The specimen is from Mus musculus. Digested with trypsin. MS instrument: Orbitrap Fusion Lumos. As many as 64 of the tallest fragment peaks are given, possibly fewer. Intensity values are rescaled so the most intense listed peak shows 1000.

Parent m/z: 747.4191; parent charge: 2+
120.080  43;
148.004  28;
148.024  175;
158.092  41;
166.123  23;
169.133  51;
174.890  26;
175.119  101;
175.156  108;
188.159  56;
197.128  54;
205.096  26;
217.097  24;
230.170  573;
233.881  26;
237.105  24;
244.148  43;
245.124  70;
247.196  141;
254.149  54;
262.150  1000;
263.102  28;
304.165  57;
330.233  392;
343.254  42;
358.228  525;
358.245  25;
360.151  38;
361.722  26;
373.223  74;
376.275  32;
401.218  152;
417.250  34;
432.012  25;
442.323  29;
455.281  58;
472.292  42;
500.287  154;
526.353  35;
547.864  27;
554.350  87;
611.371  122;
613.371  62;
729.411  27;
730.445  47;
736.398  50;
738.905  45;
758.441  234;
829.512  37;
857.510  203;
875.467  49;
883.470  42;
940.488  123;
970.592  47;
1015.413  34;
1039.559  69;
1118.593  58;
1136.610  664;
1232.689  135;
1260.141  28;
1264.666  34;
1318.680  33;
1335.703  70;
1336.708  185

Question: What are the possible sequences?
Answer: [TMT6plex]-QPVGFVIFDSR
Estimated confidence: 99%

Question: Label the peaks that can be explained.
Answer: {"y1": 175.12, "y2": 262.15, "y6": 736.40, "y7": 883.47, "y8": 940.49, "y9": 1039.56, "y10": 1136.61, "b1": 358.23, "b2": 455.28, "b3": 554.35, "b4": 611.37, "b5": 758.44, "b6": 857.51, "b7": 970.59, "b9": 1232.69, "y1-NH3": 158.09, "y2-NH3": 245.12, "y3-NH3": 360.15, "y10-H2O": 1118.59, "a1": 330.23, "a3": 526.35, "a5": 730.45, "a6": 829.51, "precursor-NH3 2+": 738.91, "int. PV-CO": 169.13, "int. PV": 197.13, "int. GF": 205.10, "int. PVG": 254.15, "int. FD": 263.10, "int. VGF": 304.17, "int. PVGF": 401.22, "int. GFVI": 417.25, "int. PVGFV": 500.29, "int. PVGFVI": 613.37, "immonium F": 120.08, "tag ion": 230.17}

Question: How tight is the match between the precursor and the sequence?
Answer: The error is -0.3 ppm relative to the theoretical m/z of 747.4193.

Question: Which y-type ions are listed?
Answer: y1, y2, y6, y7, y8, y9 and y10.